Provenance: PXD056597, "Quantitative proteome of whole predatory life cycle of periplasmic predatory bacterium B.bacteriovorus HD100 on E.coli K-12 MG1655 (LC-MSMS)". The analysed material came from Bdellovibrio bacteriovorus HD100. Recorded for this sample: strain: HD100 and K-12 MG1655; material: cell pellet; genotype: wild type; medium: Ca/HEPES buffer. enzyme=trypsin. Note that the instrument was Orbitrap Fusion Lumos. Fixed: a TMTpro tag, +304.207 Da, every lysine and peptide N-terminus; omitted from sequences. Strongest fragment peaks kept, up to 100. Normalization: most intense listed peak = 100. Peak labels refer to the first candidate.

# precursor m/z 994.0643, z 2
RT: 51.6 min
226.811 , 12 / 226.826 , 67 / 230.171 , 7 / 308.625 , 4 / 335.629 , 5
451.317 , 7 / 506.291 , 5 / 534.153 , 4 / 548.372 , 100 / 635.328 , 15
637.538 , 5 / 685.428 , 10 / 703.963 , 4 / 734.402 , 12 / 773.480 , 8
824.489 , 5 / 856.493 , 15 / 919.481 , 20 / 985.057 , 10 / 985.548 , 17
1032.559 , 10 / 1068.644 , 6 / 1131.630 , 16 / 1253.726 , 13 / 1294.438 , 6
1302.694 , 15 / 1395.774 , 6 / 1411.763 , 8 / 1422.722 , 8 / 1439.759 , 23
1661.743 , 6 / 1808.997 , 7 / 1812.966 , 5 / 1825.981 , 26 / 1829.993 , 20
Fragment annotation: 451.317 is y1, 506.291 is b3, 548.372 is y2, 635.328 is b4, 685.428 is y3, 734.402 is b5, 856.493 is y5, 919.481 is b7, 985.057 is prec-H2O(2+), 985.548 is prec-NH3(2+), 1032.559 is b8, 1068.644 is y7, 1131.630 is b9, 1253.726 is y9, 1302.694 is b11, 1411.763 is a12, 1422.722 is b12-NH3, 1439.759 is b12
Call: GGSEVGQLVGNHPK (confidence 99%)
Calculated mass: 1986.1144 Da
Intensity explained: 61%
Cleavages seen: 9 of 13
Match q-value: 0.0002
Order taken from the database: G1-S3, G6-Q7, G10-N11